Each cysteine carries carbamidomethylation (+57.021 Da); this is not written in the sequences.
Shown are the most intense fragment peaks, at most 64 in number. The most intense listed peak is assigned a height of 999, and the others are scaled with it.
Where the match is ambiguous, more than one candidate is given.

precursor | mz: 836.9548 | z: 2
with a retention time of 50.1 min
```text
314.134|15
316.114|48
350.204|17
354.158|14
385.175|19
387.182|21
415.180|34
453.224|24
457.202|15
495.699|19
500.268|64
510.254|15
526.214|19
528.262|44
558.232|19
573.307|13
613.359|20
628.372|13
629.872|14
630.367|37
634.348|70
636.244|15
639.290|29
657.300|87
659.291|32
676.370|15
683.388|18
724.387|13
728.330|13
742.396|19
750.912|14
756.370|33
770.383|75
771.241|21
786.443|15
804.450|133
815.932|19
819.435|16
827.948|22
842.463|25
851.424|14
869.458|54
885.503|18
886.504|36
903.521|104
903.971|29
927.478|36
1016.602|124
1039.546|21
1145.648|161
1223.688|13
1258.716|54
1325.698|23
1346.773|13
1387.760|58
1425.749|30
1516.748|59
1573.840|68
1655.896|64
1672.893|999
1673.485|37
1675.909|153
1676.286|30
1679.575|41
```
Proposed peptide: VGEEIEIVGIRETTK
Match confidence: high, 99%
Could also be: n/a
PTMs: none; Formula: C72H125N19O26; Calculated mass: 1671.9043 Da; Matched intensity: 71%; Backbone bonds with an ion: 9 of 14; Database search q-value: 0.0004; Order taken from the database: G2-E3, G9-I10, R11-T13, T14-K15
Annotation:
634.348  y5
804.450  y7
903.521  y8
1016.602  y9
1145.648  y10
1258.716  y11
629.872  y11^2
1387.760  y12
1573.840  y14
415.180  b4
528.262  b5
657.300  b6
770.383  b7
869.458  b8
1039.546  b10
1425.749  b13
786.443  y7-18
885.503  y8-18
886.504  y8-17
510.254  b5-18
639.290  b6-18
387.182  a4
500.268  a5
742.396  a7
827.948  parent-18^2
1672.893  parent
316.114  int GEE

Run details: Digestion enzyme: trypsin. Source instrument: timsTOF Pro.